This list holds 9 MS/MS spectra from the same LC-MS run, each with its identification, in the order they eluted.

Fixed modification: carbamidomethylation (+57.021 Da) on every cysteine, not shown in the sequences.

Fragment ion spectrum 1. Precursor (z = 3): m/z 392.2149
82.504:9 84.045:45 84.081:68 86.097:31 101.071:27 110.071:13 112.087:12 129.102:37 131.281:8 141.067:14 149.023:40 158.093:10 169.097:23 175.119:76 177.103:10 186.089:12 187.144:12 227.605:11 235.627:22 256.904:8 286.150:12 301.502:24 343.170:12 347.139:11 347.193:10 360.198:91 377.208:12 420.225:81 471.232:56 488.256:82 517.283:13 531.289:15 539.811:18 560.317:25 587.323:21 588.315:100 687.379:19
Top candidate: KGYAPAVQGQR 90%
Mods: none
Molecular formula: C51H83N17O15
Annotated peaks: Imm-Q-NH3 at 84.045; Imm-K-NH3 at 84.081; Imm-Q at 101.071; Imm-R-NH3 at 112.087; y1-NH3 at 158.093; b2-NH3 at 169.097; y1 at 175.119; int. QG at 186.089; y2-NH3 at 286.150; y3-NH3 at 343.170; y3 at 360.198; b4 at 420.225; y4-NH3 at 471.232; y4 at 488.256; b5 at 517.283; a6 at 560.317; y5 at 587.323; b6 at 588.315; b7 at 687.379

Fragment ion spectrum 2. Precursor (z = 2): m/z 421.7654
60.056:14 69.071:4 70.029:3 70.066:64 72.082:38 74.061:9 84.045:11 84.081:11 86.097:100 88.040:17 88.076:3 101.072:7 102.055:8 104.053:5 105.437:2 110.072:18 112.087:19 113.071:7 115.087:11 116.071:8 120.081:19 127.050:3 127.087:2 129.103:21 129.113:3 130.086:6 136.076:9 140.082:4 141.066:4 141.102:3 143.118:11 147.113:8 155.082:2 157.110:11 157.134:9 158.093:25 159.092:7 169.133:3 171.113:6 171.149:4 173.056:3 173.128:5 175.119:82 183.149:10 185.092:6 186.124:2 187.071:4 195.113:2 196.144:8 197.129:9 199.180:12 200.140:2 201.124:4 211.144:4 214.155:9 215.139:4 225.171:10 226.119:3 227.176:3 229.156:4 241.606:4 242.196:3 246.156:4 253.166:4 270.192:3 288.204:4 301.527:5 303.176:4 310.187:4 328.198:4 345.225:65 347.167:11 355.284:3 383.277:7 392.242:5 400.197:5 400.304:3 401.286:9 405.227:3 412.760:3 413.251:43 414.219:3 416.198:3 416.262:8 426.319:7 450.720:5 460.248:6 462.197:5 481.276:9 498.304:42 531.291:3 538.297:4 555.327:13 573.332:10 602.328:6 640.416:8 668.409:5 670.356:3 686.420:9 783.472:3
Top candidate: RIIDGLR 90%; else RIIDGIR 5%
The sequence fits with Ile and with Leu.
Mods: none
Molecular formula: C36H67N13O10
Annotated peaks (top candidate): Imm-L/I at 86.097; Imm-D at 88.040; Imm-R-NH3 at 112.087; a1 at 129.113; int. GL-CO at 143.118; y1-H2O at 157.110; y1-NH3 at 158.093; int. GL at 171.113; int. DG at 173.056; y1 at 175.119; int. II-CO at 199.180; int. II at 227.176; a2 at 242.196; b2-NH3 at 253.166; b2 at 270.192; y2 at 288.204; y3-NH3 at 328.198; y3 at 345.225; a3 at 355.284; b3 at 383.277; parent-H2O++ at 412.760; parent-NH3++ at 413.251; y4 at 460.248; b4-NH3 at 481.276; b4 at 498.304; b5-NH3 at 538.297; b5 at 555.327; y5 at 573.332; a6 at 640.416; b6 at 668.409; y6 at 686.420

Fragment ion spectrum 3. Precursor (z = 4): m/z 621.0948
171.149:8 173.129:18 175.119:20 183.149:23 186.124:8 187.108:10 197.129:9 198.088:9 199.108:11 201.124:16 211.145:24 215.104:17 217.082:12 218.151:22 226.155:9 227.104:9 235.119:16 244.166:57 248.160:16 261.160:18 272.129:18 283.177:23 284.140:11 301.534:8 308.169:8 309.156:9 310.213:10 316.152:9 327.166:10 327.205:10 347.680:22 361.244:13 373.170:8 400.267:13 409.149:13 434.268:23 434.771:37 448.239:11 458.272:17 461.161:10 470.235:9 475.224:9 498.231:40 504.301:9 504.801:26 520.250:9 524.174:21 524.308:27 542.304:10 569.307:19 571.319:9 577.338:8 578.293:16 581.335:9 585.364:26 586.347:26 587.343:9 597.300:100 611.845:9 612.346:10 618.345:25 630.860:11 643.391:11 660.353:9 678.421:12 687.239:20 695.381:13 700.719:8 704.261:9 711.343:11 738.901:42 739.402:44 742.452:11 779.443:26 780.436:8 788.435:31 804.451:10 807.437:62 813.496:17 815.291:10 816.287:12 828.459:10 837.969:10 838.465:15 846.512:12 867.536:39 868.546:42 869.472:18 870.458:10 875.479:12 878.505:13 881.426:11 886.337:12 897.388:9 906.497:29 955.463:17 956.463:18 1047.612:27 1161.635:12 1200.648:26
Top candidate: RDPEVPLVVSEVNPHAVKDRPK 99%
Mods: none
Molecular formula: C109H181N33O33
Annotated peaks: y2-H2O at 226.155; y2 at 244.166; y6+++ at 248.160; int. VPL at 310.213; int. VSE at 316.152; b6++ at 347.680; y3 at 400.267; a4 at 470.235; b4 at 498.231; y9++ at 524.308; a5 at 569.307; y10++ at 581.335; b5 at 597.300; y11++ at 630.860; y5 at 643.391; y12++ at 695.381; y13++ at 738.901; y13++ isotope at 739.402; y6 at 742.452; a7 at 779.443; y14++ at 788.435; b7 at 807.437; y7 at 813.496; y15++ at 837.969; y15++ isotope at 838.465; b16++ at 870.458; a8 at 878.505; b8 at 906.497; y9 at 1047.612

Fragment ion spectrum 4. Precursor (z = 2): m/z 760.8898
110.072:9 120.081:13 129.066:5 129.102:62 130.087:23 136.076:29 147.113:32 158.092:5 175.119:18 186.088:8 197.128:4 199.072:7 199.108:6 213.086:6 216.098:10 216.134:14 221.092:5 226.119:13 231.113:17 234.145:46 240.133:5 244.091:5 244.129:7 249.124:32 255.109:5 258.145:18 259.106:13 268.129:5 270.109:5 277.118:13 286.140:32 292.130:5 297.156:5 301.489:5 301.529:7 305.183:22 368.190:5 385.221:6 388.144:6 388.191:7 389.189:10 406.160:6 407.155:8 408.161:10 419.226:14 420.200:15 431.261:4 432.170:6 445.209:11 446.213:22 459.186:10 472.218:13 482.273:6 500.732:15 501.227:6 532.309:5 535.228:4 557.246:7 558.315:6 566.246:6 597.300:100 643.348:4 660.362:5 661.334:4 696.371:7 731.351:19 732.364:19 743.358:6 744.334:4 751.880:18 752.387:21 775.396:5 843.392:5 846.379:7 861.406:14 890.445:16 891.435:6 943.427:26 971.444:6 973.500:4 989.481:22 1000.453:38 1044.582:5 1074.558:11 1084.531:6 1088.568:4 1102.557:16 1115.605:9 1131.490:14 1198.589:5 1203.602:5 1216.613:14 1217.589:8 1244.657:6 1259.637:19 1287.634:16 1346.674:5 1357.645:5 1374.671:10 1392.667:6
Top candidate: EFEALRDQLNASK 99%
Mods: none
Molecular formula: C65H105N19O23
Annotated peaks: Imm-F at 120.081; y1-H2O at 129.102; y1-NH3 at 130.087; y1 at 147.113; y2-H2O at 216.134; y2 at 234.145; a2 at 249.124; b2-H2O at 259.106; b2 at 277.118; y3 at 305.183; int. LRD at 385.221; b3-H2O at 388.144; b3 at 406.160; y4 at 419.226; b4-H2O at 459.186; y5 at 532.309; y10++ at 558.315; y6-NH3 at 643.348; y6 at 660.362; y12++ at 696.371; parent-H2O++ at 751.880; parent-NH3++ at 752.387; y7 at 775.396; b7-H2O at 843.392; b7 at 861.406; b8-H2O at 971.444; b8 at 989.481; y9 at 1044.582; a9 at 1074.558; b9-H2O at 1084.531; b9 at 1102.557; y10 at 1115.605; b10-H2O at 1198.589; b10 at 1216.613; y11 at 1244.657; a11 at 1259.637; b11 at 1287.634; a12 at 1346.674; b12-NH3 at 1357.645; b12 at 1374.671

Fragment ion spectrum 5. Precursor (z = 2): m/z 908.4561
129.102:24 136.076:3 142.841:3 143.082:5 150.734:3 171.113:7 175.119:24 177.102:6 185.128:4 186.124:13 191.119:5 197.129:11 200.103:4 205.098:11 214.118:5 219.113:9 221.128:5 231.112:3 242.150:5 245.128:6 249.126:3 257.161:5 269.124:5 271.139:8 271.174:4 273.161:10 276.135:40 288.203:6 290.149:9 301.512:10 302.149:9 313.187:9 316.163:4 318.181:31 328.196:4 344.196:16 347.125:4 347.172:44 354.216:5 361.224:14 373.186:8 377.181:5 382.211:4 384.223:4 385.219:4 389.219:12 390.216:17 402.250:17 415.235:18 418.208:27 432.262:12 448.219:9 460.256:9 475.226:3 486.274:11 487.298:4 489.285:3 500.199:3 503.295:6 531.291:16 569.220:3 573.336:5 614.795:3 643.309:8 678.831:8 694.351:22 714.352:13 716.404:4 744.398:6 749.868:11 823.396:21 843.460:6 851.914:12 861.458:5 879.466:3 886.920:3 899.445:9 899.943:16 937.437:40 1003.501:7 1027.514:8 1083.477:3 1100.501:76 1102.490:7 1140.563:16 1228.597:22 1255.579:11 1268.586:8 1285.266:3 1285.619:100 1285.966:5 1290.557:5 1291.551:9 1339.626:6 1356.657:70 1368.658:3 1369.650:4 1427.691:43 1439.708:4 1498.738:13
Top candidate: IGFAAAGKYNEYENLR 99%
Mods: none
Molecular formula: C82H122N22O25
Annotated peaks: Imm-Y at 136.076; int. AA at 143.082; b2 at 171.113; y1 at 175.119; int. GF-CO at 177.102; int. GK at 186.124; int. FA-CO at 191.119; int. AAG at 200.103; int. GF at 205.098; int. AAA at 214.118; int. FA at 219.113; int. AGK at 257.161; int. AAAG at 271.139; y2-NH3 at 271.174; int. GFA at 276.135; y2 at 288.203; int. FAA at 290.149; b3 at 318.181; int. AAGK at 328.196; int. GFAA at 347.172; a4 at 361.224; y3-NH3 at 385.219; b4 at 389.219; y3 at 402.250; a5 at 432.262; b5 at 460.256; a6 at 503.295; b6 at 531.291; y9++ at 614.795; b12++ at 643.309; y11++ at 678.831; y5 at 694.351; y12++ at 714.352; b8 at 716.404; y13++ at 749.868; y6 at 823.396; y15++ at 851.914; b9-H2O at 861.458; b9 at 879.466; parent-H2O++ at 899.445; parent-NH3++ at 899.943; y7 at 937.437; y8-NH3 at 1083.477; y8 at 1100.501; y9 at 1228.597; b12-NH3 at 1268.586; b12 at 1285.619; y11-NH3 at 1339.626; y11 at 1356.657; y12 at 1427.691; y13 at 1498.738

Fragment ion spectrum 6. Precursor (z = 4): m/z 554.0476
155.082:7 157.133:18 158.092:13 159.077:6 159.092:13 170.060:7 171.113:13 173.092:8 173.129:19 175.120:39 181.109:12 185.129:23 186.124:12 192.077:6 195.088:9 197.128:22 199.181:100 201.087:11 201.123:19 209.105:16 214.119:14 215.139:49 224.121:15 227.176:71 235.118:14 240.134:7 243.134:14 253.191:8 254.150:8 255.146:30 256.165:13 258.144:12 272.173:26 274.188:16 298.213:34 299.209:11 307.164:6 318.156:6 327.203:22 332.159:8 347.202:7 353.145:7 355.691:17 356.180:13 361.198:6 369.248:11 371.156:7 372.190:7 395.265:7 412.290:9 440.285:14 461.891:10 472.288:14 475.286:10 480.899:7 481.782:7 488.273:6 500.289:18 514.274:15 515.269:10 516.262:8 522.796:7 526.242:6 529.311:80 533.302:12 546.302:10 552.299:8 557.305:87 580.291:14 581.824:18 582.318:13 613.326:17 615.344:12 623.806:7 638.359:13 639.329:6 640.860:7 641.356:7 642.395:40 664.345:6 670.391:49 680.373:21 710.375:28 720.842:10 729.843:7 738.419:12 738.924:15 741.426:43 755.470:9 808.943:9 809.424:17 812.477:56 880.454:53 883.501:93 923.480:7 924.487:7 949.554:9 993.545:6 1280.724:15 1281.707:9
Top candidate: ELFAHPTHPYAHGLLGSIPR 90%
Mods: none
Molecular formula: C103H153N29O26
Annotated peaks: y1-NH3 at 158.092; y1 at 175.120; a2 at 215.139; int. LGS-H2O at 240.134; b2 at 243.134; y2-NH3 at 255.146; int. LGS at 258.144; y2 at 272.173; int. PYA at 332.159; b3-H2O at 372.190; y4 at 472.288; y9++ at 475.286; int. PYAHG at 526.242; y5 at 529.311; b5-H2O at 580.291; b11-H2O++ at 623.806; int. PYAHGL at 639.329; y12++ at 640.860; y12++ isotope at 641.356; y6 at 642.395; b13-H2O++ at 720.842; b13++ at 729.843; y7 at 755.470; y9 at 949.554; y12 at 1280.724

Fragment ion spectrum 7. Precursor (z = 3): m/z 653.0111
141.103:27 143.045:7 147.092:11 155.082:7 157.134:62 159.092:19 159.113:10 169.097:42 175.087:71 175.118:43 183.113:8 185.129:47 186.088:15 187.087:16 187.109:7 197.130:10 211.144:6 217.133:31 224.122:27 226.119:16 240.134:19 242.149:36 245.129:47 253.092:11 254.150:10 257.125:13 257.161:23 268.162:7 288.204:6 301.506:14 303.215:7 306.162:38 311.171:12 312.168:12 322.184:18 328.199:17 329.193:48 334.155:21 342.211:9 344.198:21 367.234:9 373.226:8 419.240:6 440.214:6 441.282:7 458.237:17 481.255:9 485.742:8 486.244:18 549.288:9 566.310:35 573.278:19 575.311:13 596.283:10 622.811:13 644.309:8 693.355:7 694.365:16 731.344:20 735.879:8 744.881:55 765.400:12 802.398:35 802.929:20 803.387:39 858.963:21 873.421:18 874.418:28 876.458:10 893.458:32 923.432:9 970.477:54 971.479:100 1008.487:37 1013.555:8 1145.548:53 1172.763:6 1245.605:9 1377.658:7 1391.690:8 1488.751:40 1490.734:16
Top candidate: LAGAGVPFVHDQAQPFFR 99%
Mods: none
Molecular formula: C92H133N25O23
Annotated peaks: a2 at 157.134; y1 at 175.118; b2 at 185.129; int. GAG at 186.088; b3 at 242.149; int. GVP at 254.150; int. AGAG at 257.125; y2 at 322.184; int. VPF at 344.198; int. PFVH at 481.255; y4-NH3 at 549.288; y4 at 566.310; y9++ at 573.278; int. PFVHD at 596.283; y10++ at 622.811; y5 at 694.365; b15-H2O++ at 735.879; b15++ at 744.881; y6 at 765.400; y7 at 893.458; y8 at 1008.487; y9 at 1145.548; b14 at 1391.690; b15 at 1488.751
Likely interfering peptide: FWPAASWEPGR/2 at m/z 652.32, with y3 at 329.193; b2 at 334.155; y4 at 458.237; y5 at 644.309; y6 at 731.344; y8 at 873.421; y9 at 970.477

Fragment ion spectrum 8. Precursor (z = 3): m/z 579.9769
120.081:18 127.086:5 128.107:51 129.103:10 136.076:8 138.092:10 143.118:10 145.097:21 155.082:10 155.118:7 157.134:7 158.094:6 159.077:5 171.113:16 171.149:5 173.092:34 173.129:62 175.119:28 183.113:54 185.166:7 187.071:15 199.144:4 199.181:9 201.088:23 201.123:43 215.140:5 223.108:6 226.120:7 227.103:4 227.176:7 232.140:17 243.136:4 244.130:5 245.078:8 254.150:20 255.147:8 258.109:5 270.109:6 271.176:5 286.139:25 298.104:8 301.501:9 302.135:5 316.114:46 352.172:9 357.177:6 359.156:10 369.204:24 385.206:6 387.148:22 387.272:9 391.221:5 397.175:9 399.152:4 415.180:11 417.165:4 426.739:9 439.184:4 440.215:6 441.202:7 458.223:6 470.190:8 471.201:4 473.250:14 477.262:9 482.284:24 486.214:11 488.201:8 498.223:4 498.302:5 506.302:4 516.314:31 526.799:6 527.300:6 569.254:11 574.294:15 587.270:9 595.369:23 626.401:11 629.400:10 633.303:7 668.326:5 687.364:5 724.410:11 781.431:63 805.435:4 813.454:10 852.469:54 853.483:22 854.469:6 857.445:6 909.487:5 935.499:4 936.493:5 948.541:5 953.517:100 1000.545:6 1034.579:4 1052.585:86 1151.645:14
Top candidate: VTAEDAVVTAGELLHGR 99%
Mods: none
Molecular formula: C74H124N22O26
Annotated peaks: int. AV-CO at 143.118; int. TA-CO at 145.097; int. TA-H2O at 155.082; y1-NH3 at 158.094; int. DA-CO at 159.077; int. AV at 171.113; int. VV-CO at 171.149; int. TA at 173.092; a2 at 173.129; y1 at 175.119; b2-H2O at 183.113; int. DA at 187.071; int. VV at 199.144; int. LL-CO at 199.181; int. AE at 201.088; b2 at 201.123; int. EL-CO at 215.140; int. LL at 227.176; y2 at 232.140; int. EL at 243.136; int. ED at 245.078; b3-H2O at 254.150; int. AGE at 258.109; int. DAV at 286.139; int. AED-H2O at 298.104; int. TAE at 302.135; int. AED at 316.114; y3-NH3 at 352.172; int. TAGE at 359.156; int. DAVV at 385.206; y7++ at 391.221; int. EDAV at 415.180; int. TAED at 417.165; y8++ at 426.739; y9++ at 477.262; y4 at 482.284; b5-H2O at 498.223; y10++ at 526.799; y10++ isotope at 527.300; b6-H2O at 569.254; b6 at 587.270; y5 at 595.369; b7-H2O at 668.326; y6 at 724.410; y7 at 781.431; y8 at 852.469; y9-H2O at 935.499; y9-NH3 at 936.493; y9 at 953.517; y10-H2O at 1034.579; y10 at 1052.585; y11 at 1151.645

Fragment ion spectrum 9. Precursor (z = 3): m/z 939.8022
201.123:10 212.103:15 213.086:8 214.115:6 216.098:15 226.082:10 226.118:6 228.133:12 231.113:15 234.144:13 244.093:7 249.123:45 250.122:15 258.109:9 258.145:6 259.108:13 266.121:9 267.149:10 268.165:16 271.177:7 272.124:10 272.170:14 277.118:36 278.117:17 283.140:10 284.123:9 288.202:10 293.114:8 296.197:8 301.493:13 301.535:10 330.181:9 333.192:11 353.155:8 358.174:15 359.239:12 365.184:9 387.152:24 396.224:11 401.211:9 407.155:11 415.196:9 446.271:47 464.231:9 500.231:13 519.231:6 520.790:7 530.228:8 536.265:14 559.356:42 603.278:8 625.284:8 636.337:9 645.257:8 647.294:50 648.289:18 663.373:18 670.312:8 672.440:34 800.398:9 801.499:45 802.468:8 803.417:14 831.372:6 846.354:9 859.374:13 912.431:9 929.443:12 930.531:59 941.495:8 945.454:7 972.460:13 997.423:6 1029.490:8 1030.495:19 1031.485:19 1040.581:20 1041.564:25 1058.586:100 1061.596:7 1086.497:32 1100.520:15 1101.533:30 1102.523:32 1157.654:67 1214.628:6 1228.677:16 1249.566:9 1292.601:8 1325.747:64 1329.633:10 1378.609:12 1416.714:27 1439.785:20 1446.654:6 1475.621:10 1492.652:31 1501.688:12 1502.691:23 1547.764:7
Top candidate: FFSHQPDLNYENPAVQEEIISALR 99%
Mods: none
Molecular formula: C127H189N33O40
Annotated peaks: int. IS at 201.123; int. NP at 212.103; int. PD at 213.086; int. EN-CO at 216.098; int. EN-H2O at 226.082; int. QP at 226.118; int. LN at 228.133; int. EN at 244.093; int. QE at 258.109; a2 at 267.149; int. PAV at 268.165; y2-NH3 at 271.177; int. NPA at 283.140; y2 at 288.202; int. YE at 293.114; int. SHQ at 353.155; y3 at 359.239; int. QEE at 387.152; int. PAVQ at 396.224; int. NYE at 407.155; y4 at 446.271; b4 at 519.231; y9-H2O++ at 520.790; y5 at 559.356; int. PDLNY at 603.278; b10++ at 625.284; b5 at 647.294; y12++ at 663.373; y6 at 672.440; b7 at 859.374; y8 at 930.531; b8 at 972.460; y9-H2O at 1040.581; y9-NH3 at 1041.564; y9 at 1058.586; b9 at 1086.497; y10 at 1157.654; y11 at 1228.677; b10 at 1249.566; y12 at 1325.747; b11 at 1378.609; y13 at 1439.785; b12-NH3 at 1475.621; b12 at 1492.652

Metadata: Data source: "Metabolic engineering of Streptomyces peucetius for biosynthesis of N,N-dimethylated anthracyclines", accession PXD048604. The sample material stems from Streptomyces peucetius subsp. caesius. Proteolysis was carried out with trypsin. MS2 spectra: HCD, acquired on Q Exactive HF.